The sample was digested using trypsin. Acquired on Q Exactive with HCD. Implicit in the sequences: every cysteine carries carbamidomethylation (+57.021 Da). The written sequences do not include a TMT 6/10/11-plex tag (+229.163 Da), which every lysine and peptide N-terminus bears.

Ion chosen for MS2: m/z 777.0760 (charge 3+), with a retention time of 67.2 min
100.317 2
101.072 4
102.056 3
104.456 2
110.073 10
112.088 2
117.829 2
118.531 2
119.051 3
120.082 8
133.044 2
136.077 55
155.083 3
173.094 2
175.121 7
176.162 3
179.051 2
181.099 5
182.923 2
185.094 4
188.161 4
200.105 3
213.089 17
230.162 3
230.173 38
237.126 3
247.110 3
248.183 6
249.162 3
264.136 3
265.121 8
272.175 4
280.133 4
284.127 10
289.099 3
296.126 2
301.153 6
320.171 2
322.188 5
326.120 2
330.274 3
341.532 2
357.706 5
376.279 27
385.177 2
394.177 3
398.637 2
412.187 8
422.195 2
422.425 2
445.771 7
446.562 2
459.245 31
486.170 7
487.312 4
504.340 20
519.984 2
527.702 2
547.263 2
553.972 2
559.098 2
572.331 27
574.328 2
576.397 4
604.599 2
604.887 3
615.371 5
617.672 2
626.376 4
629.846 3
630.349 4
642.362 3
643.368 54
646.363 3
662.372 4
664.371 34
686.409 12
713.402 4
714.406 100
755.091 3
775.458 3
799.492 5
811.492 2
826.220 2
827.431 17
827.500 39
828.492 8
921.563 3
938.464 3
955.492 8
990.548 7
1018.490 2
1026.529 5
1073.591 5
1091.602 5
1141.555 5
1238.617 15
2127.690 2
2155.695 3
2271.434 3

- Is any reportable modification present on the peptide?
  No modification to report.

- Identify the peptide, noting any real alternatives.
  GGDLAAIYTPDAQYCQK
Conf.: 0.99
Could also be: none in contention

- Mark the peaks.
  376.279 (y1); 504.340 (y2); 664.371 (y3); 827.431 (y4); 955.492 (y5); 1026.529 (y6); 1141.555 (y7); 1238.617 (y8); 459.245 (b3); 572.331 (b4); 643.368 (b5); 714.406 (b6); 990.548 (b8); 1091.602 (b9); 487.312 (y2-NH3); 646.363 (y3-H2O); 938.464 (y5-NH3); 1073.591 (b9-H2O); 615.371 (a5); 686.409 (a6); 185.094 (int. PD-CO); 200.105 (int. AQ); 213.089 (int. PD); 237.126 (int. YT-CO); 247.110 (int. YT-H2O); 265.121 (int. YT); 284.127 (int. PDA); 289.099 (int. CQ); 385.177 (int. TPDA); 412.187 (int. PDAQ); 101.072 (imm. Q); 133.044 (imm. C(cam)); 136.077 (imm. Y); 230.173 (whole tag)

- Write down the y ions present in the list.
  y1, y2, y3, y4, y5, y6, y7 and y8.

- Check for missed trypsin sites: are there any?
  Zero missed sites.

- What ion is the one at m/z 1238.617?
  m/z 1238.617: y8, the last 8 residues (PDAQYCQK), charge 1+.

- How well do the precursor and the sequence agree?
  The deviation from the calculated m/z of 777.0681 is +10.1 ppm.